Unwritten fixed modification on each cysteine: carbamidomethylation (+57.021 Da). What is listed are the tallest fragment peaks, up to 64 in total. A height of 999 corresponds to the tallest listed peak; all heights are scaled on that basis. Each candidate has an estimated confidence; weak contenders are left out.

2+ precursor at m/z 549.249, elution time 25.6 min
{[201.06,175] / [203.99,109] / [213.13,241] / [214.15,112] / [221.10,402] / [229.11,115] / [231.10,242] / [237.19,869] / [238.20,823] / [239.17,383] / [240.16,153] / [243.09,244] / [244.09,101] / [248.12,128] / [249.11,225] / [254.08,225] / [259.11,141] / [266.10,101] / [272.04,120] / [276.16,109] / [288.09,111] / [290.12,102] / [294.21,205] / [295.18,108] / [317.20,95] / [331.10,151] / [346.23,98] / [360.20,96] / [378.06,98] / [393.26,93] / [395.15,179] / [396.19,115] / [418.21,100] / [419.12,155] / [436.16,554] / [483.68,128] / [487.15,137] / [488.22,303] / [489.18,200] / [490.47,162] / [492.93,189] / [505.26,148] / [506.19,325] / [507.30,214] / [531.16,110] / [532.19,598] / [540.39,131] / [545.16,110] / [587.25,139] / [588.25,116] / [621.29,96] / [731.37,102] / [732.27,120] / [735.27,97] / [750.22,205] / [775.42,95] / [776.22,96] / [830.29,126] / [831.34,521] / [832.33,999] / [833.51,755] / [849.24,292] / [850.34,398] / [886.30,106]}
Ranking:
- FTVEQSYHS (99%)
Molecular formula: C49H68N12O17 | Intensity explained: 15% | Bond coverage: 5 of 8 | Taxon: Bacillus subtilis | Measured neutral mass: 1096.483 Da | Stretches of unproven order: F1-T2, S6-Y7, H8-S9
Interpreted peaks: 243.09 = y2, 492.93 = y4, 621.29 = y5, 750.22 = y6, 849.24 = y7, 249.11 = b2, 231.10 = b2-H2O, 587.25 = b5-H2O, 221.10 = a2, 540.39 = prec-H2O^2

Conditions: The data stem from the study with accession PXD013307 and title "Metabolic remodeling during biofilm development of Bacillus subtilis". Organism(s): Bacillus subtilis subsp. subtilis NCIB 3610 = ATCC 6051 = DSM 10. Recorded for this sample: strain: NCIB 3610; material: pellicle biofilm cells; time: 32 h. Digestion: trypsin. The fragments were produced by HCD. Fragments were measured at unit resolution, so match them within 0.5 m/z.